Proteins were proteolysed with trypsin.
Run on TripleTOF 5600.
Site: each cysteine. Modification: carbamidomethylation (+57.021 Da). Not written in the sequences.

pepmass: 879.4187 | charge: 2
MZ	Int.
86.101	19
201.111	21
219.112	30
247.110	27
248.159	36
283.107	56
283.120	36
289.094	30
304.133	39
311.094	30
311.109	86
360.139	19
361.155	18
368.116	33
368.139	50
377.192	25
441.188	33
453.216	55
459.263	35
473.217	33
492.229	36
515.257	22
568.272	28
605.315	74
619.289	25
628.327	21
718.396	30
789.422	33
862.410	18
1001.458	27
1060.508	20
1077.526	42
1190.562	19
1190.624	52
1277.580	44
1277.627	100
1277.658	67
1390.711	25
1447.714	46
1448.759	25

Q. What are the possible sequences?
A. {"M[Oxidation]YGISLCQAILDETK": "99%"}

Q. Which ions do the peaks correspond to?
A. y11 1277.627, b2 311.109, y5 605.315, a2 283.107, y10 1190.624, y9 1077.526, y4 492.229, y2 248.159, y7 789.422, int(LCQA) 473.217, int(CQ) 289.094, y6 718.396, y12 1390.711, y9-17 1060.508, int(SLC) 361.155

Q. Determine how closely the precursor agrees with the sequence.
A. Computed m/z 879.4261, giving -8.4 ppm error.

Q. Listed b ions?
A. b2.

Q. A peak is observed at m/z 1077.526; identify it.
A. m/z 1077.526 is y9: the last 9 residues (CQAILDETK), charge 1+.